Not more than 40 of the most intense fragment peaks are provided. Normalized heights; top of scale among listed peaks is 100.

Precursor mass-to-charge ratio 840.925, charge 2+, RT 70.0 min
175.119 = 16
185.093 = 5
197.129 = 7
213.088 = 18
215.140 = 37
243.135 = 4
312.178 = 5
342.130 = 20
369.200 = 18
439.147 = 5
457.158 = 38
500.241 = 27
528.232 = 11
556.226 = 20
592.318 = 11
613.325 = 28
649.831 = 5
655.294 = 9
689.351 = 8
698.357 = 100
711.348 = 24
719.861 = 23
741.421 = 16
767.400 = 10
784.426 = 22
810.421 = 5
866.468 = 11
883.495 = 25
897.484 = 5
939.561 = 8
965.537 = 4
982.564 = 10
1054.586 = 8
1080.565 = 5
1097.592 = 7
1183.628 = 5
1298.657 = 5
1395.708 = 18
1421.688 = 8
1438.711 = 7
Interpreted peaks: no assignments
Candidate sequences: no confident match
Precursor neutral mass: 1679.835 Da

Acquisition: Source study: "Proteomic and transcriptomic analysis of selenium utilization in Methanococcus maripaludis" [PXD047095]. In terms of species, the sample is from Methanococcus maripaludis. Conditions of this sample: strain: JJ (DSM 2067); genome: CP026606; material: cells; medium: McSe medium. The digestion used trypsin. The measurements used Q Exactive as the mass spectrometer and HCD for fragmentation.